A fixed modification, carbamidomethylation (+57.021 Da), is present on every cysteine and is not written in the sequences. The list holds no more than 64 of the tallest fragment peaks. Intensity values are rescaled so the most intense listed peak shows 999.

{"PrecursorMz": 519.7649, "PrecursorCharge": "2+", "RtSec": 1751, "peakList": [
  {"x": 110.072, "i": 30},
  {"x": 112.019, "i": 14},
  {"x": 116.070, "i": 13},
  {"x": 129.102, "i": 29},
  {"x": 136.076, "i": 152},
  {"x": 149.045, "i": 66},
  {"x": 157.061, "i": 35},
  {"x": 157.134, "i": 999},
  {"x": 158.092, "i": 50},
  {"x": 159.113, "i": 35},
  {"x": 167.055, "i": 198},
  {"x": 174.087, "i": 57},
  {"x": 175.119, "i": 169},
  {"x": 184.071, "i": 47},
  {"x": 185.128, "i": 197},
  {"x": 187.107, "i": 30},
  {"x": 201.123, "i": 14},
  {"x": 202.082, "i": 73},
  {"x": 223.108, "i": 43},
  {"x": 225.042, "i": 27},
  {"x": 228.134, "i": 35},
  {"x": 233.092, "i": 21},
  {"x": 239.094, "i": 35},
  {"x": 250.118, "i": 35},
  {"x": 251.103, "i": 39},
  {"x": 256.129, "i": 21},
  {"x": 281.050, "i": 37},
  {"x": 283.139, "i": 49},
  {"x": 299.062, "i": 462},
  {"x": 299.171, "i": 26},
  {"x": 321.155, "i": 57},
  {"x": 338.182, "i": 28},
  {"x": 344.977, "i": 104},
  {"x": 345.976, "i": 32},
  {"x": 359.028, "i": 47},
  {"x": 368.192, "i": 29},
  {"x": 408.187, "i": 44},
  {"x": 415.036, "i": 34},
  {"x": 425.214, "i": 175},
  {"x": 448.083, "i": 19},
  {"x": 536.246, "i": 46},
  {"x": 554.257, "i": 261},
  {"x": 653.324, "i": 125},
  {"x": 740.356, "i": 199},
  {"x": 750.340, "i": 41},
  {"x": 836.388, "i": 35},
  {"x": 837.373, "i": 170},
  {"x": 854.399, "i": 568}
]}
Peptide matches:
1. AINSVESYR: 0.99
Modifications: none | Theoretical neutral mass: 1037.5142 Da | Precursor mass error: +1.0 ppm | Matched intensity: 73% | Order not shown by the fragments: A1-I2
Peak annotations:
- 136.076: immonium Y
- 157.134: a2
- 158.092: y1-17
- 159.113: int. SV-28
- 174.087: int. NS-28
- 175.119: y1
- 184.071: int. NS-18
- 185.128: b2
- 187.107: int. SV
- 202.082: int. NS
- 223.108: int. SY-28
- 228.134: int. IN
- 233.092: int. SY-18
- 251.103: int. SY
- 299.171: b3
- 321.155: y2-17
- 338.182: y2
- 368.192: b4-18
- 408.187: y3-17
- 425.214: y3
- 536.246: y4-18
- 554.257: y4
- 653.324: y5
- 740.356: y6
- 836.388: y7-18
- 837.373: y7-17
- 854.399: y7

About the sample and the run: The origin of the sample is Synechococcus elongatus PCC 7942 = FACHB-805. Sample conditions: strain: PCC 7942; material: isolated thylakoid membranes; genotype: wild type; medium: BG11; treatment: growth light (40 µmol photons m-2 s-1); time: 14 days. Proteins were subjected to digestion with trypsin. Tandem mass spectra were obtained on Q Exactive.